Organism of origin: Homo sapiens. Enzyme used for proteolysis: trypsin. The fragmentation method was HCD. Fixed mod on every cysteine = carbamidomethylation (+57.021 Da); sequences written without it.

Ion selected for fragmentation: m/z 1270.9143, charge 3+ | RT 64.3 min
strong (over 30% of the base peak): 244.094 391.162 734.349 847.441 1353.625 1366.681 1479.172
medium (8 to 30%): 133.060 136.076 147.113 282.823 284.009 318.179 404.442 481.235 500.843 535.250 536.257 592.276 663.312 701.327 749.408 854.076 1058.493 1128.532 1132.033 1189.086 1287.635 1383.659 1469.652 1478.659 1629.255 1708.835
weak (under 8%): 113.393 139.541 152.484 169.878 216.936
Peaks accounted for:
y1	147.11
y4	535.25
y5	592.28
y6	663.31
y7	734.35
y8	847.44
y13	1366.68
y27++	1353.63
y29++	1478.66
y32++	1629.26
b2	244.09
b3	391.16
y29-H2O++	1469.65
immonium Y	136.08
y29++ M+1	1479.17
Rank 1: DQFYTSLSYSGWGGSSGHDAPMIAYDAVLAAGDSWK - highly likely, 90%
Molecular formula: C171H240N42O56S
Theoretical neutral mass: 3809.6944 Da
Error: +7.0 ppm
Bonds covered: 12 of 35
Protein's organism: Homo sapiens
Measured neutral mass: 3809.721 Da
Order taken from the database: D1-Q2, T5-L7, S8-Y9, S10-I23, A24-V28, D33-W35